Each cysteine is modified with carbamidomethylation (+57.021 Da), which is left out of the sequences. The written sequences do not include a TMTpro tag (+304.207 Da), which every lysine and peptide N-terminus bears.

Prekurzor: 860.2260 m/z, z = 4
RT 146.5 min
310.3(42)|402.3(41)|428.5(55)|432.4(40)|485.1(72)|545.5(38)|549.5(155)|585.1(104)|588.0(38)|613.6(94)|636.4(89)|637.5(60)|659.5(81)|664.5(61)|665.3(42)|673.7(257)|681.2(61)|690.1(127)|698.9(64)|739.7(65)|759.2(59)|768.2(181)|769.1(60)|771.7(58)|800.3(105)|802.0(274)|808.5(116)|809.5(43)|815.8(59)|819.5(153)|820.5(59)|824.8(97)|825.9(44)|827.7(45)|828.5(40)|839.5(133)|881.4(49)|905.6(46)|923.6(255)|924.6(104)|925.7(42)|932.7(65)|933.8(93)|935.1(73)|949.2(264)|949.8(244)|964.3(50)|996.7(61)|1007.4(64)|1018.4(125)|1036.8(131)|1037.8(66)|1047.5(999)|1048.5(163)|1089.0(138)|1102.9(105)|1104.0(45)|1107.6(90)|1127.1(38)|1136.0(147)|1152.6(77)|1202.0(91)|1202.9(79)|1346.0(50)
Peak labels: 402.3 y3 +QVR | 549.5 y4 +F | 636.4 y5 +S | 808.5 y7 +N[Deamidated]G | 923.6 y8 +D | 1036.8 y9 +L | 1346.0 y12 +PLV | 673.7 y12^2 | 771.7 y14^2 +PV | 1136.0 y22^2 | 659.5 b4 | 585.1 b9^2 | 613.6 b10^2 +G | 949.2 b17^2 | 1047.5 b19^2 +PV | 1202.0 b22^2 +PLV | 905.6 y8-18 | 827.7 a6 | 809.5 y7 isotope | 924.6 y8 isotope | 1037.8 y9 isotope
Plausible peptides:
* AAPDPVLEAGPVAHGPLPVPLVLDN[Deamidated]GSFQVR | 0.75

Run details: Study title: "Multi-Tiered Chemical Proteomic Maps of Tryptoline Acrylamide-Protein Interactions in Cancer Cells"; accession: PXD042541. Species: Homo sapiens. Conditions of this sample: strain: Ramos; material: cells. The sample was digested using trypsin. Ions fragmented via CID. Fragment masses are of low resolution, good to about 0.5 m/z.